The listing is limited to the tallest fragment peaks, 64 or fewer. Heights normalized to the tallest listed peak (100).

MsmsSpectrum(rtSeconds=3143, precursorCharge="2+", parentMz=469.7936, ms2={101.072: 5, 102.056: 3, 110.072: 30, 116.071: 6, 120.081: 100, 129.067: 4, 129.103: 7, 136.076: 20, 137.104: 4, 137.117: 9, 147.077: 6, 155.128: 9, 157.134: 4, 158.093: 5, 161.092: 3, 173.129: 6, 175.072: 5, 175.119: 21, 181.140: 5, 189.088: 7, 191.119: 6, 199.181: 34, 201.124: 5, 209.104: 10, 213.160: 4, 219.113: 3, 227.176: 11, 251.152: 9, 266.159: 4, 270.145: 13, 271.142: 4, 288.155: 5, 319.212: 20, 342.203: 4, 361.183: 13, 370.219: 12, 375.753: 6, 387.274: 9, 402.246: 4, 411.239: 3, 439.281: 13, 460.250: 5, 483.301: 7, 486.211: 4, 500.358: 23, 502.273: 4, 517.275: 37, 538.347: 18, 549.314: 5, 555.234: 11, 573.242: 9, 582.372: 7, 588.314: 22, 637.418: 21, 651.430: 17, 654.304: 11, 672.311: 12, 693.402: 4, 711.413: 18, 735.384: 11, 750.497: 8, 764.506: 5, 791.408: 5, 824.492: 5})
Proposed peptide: SSLIIHLR - 0.45; else SSLLLHLR - 0.45
Mass alone cannot separate the I and L versions.
Fragment assignments for the first candidate:
immonium H: 110.072
a2: 147.077
y1-17: 158.093
b2: 175.072
y1: 175.119
b3-18: 270.145
b3: 288.155
y4: 538.347
y5: 651.430

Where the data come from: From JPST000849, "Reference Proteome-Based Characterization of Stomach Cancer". This one is from Homo sapiens. Conditions of this sample: strain: SNU-16; material: cells; health: stomach cancer; fraction: fraction 6. Digestion of the proteins employed trypsin. The measurements used Q Exactive as the mass spectrometer and HCD for fragmentation.